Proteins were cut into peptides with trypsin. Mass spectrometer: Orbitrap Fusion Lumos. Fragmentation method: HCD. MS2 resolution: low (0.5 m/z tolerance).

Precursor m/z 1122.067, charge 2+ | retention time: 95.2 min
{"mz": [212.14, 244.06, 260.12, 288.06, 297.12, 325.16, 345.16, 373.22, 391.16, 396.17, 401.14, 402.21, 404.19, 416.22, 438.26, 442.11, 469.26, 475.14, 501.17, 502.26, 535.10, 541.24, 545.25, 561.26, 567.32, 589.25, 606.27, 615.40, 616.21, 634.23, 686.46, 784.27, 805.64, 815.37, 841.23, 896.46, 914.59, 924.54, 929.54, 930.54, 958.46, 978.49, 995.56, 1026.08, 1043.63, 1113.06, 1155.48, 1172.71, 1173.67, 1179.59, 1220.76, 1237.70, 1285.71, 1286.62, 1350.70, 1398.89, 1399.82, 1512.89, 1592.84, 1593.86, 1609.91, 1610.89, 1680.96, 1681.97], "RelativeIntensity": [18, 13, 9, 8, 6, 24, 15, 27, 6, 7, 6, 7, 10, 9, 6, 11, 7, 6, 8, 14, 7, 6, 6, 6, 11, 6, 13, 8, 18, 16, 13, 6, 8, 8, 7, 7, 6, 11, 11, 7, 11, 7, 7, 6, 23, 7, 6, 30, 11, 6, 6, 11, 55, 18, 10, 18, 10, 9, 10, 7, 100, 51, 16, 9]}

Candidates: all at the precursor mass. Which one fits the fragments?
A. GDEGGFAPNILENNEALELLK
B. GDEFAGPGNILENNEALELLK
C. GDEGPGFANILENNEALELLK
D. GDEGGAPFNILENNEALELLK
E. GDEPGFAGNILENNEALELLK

A

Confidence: almost certain, 99%
Identified fragments: y2 260.12 | y3 373.22 | y4 502.26 | y5 615.40 | y6 686.46 | y7 815.37 | y8 929.54 | y9 1043.63 | y10 1172.71 | y11 1285.71 | y12 1398.89 | y13 1512.89 | y14 1609.91 | y14^2+ 805.64 | y15 1680.96 | y15^2+ 841.23 | y16^2+ 914.59 | b5 416.22 | b7 634.23 | b10 958.46 | y14-17 1592.84 | b6-18 545.25 | b7-18 616.21 | a6 535.10 | a7 606.27 | parent-18^2+ 1113.06 | y10 isotope 1173.67 | y11 isotope 1286.62 | y12 isotope 1399.82 | y14-17 isotope 1593.86 | y14 isotope 1610.89 | y15 isotope 1681.97